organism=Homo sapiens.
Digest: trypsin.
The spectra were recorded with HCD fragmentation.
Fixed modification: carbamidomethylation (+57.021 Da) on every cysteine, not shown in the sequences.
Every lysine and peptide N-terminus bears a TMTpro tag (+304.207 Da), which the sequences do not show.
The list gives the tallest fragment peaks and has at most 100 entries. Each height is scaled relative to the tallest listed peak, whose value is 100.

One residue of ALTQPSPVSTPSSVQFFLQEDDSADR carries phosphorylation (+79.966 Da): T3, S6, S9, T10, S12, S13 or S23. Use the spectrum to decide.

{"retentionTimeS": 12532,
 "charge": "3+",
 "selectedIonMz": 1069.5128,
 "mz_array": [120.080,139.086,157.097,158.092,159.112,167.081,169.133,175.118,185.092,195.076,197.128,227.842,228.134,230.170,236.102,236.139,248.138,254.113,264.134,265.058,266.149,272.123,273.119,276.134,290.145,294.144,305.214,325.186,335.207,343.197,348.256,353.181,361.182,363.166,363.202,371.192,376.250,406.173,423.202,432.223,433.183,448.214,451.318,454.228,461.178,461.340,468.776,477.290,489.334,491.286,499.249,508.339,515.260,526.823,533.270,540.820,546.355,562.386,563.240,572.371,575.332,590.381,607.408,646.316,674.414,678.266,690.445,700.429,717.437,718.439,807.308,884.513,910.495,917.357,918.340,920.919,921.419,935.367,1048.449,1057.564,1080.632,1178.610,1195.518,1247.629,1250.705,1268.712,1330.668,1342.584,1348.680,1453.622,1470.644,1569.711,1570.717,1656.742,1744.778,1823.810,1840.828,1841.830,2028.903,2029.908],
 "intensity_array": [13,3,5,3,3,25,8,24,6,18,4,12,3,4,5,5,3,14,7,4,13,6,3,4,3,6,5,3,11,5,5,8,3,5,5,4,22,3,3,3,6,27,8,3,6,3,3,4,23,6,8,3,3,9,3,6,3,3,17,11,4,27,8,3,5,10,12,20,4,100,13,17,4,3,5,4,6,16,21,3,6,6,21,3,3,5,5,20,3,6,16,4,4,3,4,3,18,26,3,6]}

The modified residue is S6: ALTQPS[Phospho]PVSTPSSVQFFLQEDDSADR. b3 at 590.381 and b4 at 718.439 can be explained by S6 but not by T3. S6 fits b8 at 1178.610 and y18 at 2028.903; the alternative, S9, fails to. What is seen for b8 at 1178.610 and y18 at 2028.903 fits S6 and does not fit T10.

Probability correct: 0.99
Peak identities: {"b4": 718.439, "b3": 590.381, "y4": 448.214, "y16 iso1": 1841.830, "int(PS-H2O)": 167.081, "y1": 175.118, "b2": 489.334, "b1": 376.250, "y9": 1048.449, "y10": 1195.518, "b4-H2O": 700.429, "y11": 1342.584, "y16": 1840.828, "y5": 563.240, "b6-H3PO4": 884.513, "y8": 935.367, "y12": 1470.644, "int(PSS-H2O)": 254.113, "immonium F": 120.080, "y7": 807.308, "a4": 690.445, "b3-H2O": 572.371, "y6": 678.266, "int(PSSVQ)": 499.249, "int(PV-CO)": 169.133, "int(LQE-H2O)": 353.181, "int(PS)": 185.092, "b8": 1178.610, "y18 iso1": 2029.908, "b8-H3PO4": 1080.632, "int(PSS)": 272.123, "y12-NH3": 1453.622, "int(PS[Phospho]PV)": 461.178, "y16^2 iso1": 921.419, "y8-NH3": 918.340, "cleaved tag": 305.214, "a1": 348.256, "b10-H3PO4": 1268.712, "int(PS-CO)": 157.097, "int(LTQ)": 343.197, "int(LQE)": 371.192, "y13 iso1": 1570.717, "int(PS[Phospho])": 265.058, "y16^2": 920.919, "int(PV)": 197.128, "int(QF)": 276.134, "y13": 1569.711, "y18": 2028.903, "y1-NH3": 158.092, "int(QFF)": 423.202, "y2-NH3": 273.119, "int(PSSVQF)": 646.316, "y14": 1656.742, "y2": 290.145, "int(VQ)": 228.134, "b10-H2O": 1348.680, "y16-NH3": 1823.810, "y3": 361.182, "int(LTQ-H2O)": 325.186, "y8-H2O": 917.357, "b9-H2O": 1247.629, "a2": 461.340, "int(QF-CO)": 248.138, "a3": 562.386}